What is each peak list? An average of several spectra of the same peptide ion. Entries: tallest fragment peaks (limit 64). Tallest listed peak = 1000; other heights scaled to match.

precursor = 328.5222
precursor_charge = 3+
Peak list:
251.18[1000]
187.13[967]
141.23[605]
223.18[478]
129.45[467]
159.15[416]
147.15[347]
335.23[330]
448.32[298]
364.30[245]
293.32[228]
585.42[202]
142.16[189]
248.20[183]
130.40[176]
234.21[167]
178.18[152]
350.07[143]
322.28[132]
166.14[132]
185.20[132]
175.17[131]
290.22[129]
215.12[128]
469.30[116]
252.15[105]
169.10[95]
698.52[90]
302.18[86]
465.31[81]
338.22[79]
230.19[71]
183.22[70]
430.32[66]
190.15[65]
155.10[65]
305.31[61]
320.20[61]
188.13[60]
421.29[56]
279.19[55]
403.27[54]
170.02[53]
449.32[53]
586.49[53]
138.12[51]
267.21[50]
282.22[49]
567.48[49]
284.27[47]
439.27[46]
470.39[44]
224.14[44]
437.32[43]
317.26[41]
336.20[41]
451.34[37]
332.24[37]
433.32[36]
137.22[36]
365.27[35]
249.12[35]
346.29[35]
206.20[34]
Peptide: ADVLHLSTK
Confidence: 0.99
Other possibilities: -
Modifications: none
Explained intensity: 37%
Bonds covered: 7 of 8
Protein: Phosphoenolpyruvate carboxylase 2 (PEP4, P51059)
Protein positions: 340-348
Organism: Zea mays
Annotation:
147.15  y1
159.15  a2
169.10  b2-H2O
187.13  b2
230.19  y2-H2O
248.20  y2
293.32  y5^2
317.26  y3-H2O
335.23  y3
350.07  y6^2
430.32  y4-H2O
448.32  y4
449.32  y4 iso1
585.42  y5
586.49  y5 iso1
698.52  y6

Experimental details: Species sampled: Zea mays. Fragmentation technique: HCD. MS2 resolution: low (0.5 m/z tolerance).